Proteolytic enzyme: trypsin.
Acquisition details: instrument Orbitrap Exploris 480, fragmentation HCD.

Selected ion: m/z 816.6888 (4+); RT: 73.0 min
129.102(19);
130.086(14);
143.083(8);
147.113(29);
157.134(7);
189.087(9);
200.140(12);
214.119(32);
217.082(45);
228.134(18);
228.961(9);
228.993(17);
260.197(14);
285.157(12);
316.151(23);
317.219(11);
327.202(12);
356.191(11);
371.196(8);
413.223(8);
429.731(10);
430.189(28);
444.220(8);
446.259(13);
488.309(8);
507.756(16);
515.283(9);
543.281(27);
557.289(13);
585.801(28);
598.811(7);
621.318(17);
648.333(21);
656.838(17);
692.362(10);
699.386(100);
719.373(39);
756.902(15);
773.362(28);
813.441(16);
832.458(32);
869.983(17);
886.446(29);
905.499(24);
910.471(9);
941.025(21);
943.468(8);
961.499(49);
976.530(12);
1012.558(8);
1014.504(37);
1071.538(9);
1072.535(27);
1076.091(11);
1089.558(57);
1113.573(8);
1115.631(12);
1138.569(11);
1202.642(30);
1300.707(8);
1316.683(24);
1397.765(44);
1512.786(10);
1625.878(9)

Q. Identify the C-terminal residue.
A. Lysine (K)

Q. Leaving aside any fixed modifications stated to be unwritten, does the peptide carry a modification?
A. Yes, it is modified: carbamidomethylation on C7.

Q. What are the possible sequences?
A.
1) KGIGEAC(cam)GLQVGAAAAAILDPGQGKDVLDEVIK, 0.99

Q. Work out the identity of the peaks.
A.
129.102 → y1-H2O
130.086 → y1-NH3
143.083 → int. AA
147.113 → y1
200.140 → int. QV-CO
214.119 → int. AAA
228.134 → int. QV
260.197 → y2
285.157 → int. QVG
327.202 → int. AAAI
356.191 → int. QVGA
371.196 → int. IGEA
488.309 → y4
507.756 → b10 2+
557.289 → b11 2+
585.801 → b12 2+
621.318 → b13 2+
656.838 → b14 2+
692.362 → b15 2+
699.386 → y13 2+
756.902 → y14 2+
773.362 → b8
813.441 → y15 2+
869.983 → y16 2+
886.446 → b9
905.499 → y17 2+
941.025 → y18 2+
1014.504 → b10
1076.091 → y22 2+
1113.573 → b11
1115.631 → y10
1300.707 → y12
1397.765 → y13
1512.786 → y14
1625.878 → y15

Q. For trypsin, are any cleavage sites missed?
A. Yes; the enzyme missed 2, after K1 and K25.

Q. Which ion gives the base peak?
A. m/z 699.386 is y13 2+: the last 13 residues (PGQGKDVLDEVIK), charge 2+.